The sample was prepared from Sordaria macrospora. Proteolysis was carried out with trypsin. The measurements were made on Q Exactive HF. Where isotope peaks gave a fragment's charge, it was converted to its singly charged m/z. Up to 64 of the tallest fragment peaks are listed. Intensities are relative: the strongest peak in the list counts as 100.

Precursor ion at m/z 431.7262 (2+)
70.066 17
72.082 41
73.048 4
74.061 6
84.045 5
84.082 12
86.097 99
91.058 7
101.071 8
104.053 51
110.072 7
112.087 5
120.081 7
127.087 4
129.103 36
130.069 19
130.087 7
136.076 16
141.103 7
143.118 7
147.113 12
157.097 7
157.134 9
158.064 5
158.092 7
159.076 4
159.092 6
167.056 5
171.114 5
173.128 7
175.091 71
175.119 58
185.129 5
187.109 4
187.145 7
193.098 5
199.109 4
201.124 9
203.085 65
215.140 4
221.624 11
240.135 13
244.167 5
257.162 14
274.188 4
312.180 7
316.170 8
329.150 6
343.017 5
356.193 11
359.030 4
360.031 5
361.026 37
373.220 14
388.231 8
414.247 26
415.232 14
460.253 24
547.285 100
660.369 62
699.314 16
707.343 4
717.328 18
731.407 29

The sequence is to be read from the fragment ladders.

The precursor has m/z 431.7262 and charge 2+, which gives a neutral mass of 861.438 Da.

In the y series, reading runs from the C-terminus and begins at water plus a proton (19.018):
y1 175.119: +156.101 = R
y3 373.220: +198.101 = perhaps P + T (order unknown)
y4 460.253: +87.033 = S
y5 547.285: +87.032 = S
y6 660.369: +113.084 = L/I
y7 731.407: +71.038 = A
End of the y ladder to MH+: 131.04 = M

b ions in order from the N-terminus, measured from a proton (1.007):
b2 203.085: +202.078 = perhaps A + M, or D + S, or T + T (order unknown)
b3 316.170: +113.085 = L/I

Together the steps give MALSS[198.101 Da]R, with each open stretch written as its mass. Read L as L or I.

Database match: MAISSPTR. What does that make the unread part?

The gap of 198.101 is PT, calculated 198.100.
The whole peptide comes to 861.438 Da, against 861.438 measured.

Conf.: 0.99
Peak labels: y1+ +R = 175.119; y3+ +PT = 373.220; y4+ +S = 460.253; y5+ +S = 547.285; y6+ +I = 660.369; y7+ +A = 731.407; b2+ +MA = 203.085; b3+ +I = 316.170; y1-NH3+ = 158.092; y3-NH3+ = 356.193; y4-H2O++ = 221.624; a2+ = 175.091; int. AI-CO = 157.134; int. PT-CO = 171.114; int. IS-CO = 173.128; int. AI = 185.129; int. PT = 199.109; int. IS = 201.124; Imm-P = 70.066; Imm-T = 74.061; Imm-L/I = 86.097; Imm-M = 104.053; Imm-R-NH3 = 112.087